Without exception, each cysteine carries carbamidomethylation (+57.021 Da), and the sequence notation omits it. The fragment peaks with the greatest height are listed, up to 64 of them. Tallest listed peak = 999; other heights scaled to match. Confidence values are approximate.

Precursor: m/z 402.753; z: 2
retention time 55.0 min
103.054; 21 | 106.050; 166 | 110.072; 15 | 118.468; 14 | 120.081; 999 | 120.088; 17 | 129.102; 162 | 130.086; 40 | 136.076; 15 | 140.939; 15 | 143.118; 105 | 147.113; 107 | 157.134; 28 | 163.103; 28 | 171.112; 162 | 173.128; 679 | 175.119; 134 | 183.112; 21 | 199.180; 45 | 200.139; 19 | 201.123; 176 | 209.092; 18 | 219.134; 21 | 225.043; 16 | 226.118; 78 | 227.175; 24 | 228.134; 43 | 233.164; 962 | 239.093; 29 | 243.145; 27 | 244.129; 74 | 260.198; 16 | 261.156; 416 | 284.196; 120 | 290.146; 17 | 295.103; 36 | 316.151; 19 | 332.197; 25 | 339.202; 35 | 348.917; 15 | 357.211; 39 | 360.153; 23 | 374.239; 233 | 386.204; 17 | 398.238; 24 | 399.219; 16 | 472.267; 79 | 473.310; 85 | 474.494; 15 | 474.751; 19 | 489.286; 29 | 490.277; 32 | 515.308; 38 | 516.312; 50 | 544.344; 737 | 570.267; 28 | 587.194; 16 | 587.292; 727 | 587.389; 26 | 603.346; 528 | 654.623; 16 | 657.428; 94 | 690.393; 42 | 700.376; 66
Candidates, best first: {"FIAVLNK": "99%"}
PTMs: none
Elemental formula: C39H65N9O9
Share of listed intensity explained: 56%
Bonds covered: 6 of 6
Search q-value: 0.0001
Precursor neutral mass: 803.491 Da
Annotated peaks:
  147.113 y1 +K
  374.239 y3 +LN
  473.310 y4 +V
  657.428 y6 +IA
  261.156 b2 +FI
  332.197 b3 +A
  544.344 b5 +VL
  129.102 y1-18
  130.086 y1-17
  244.129 y2-17
  357.211 y3-17
  243.145 b2-18
  233.164 a2
  143.118 int AV-28
  171.112 int AV
  200.139 int LN-28
  228.134 int LN
  284.196 int IAV
  398.238 int AVLN
  120.081 imm. F

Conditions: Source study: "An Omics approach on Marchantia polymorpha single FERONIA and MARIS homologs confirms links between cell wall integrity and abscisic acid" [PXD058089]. Biological source: Marchantia polymorpha. Digestion protease: trypsin. Precursors were fragmented using HCD; instrument: Q Exactive Plus.